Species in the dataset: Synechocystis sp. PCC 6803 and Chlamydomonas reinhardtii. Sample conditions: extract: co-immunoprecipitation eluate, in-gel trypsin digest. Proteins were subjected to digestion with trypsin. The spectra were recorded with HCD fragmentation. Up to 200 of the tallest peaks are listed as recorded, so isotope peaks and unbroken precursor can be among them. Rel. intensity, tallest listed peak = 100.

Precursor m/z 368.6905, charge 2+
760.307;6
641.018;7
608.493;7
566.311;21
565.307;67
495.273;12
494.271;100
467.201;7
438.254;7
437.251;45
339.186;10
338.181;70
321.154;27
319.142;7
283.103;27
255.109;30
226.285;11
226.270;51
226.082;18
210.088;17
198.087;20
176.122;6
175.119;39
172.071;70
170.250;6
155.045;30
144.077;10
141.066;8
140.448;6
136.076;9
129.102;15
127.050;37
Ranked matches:
- GNAGVYR | 0.99
Error: +0.1 ppm
Organism: Chlamydomonas reinhardtii
Order not fixed by the main ion series: G1-N2
Annotated peaks:
136.076	imm. Y
144.077	a2
155.045	b2-NH3
172.071	b2
175.119	y1
176.122	y1 isotope
226.082	b3-NH3
283.103	b4-NH3
321.154	y2-NH3
338.181	y2
339.186	y2 isotope
437.251	y3
438.254	y3 isotope
494.271	y4
495.273	y4 isotope
565.307	y5
566.311	y5 isotope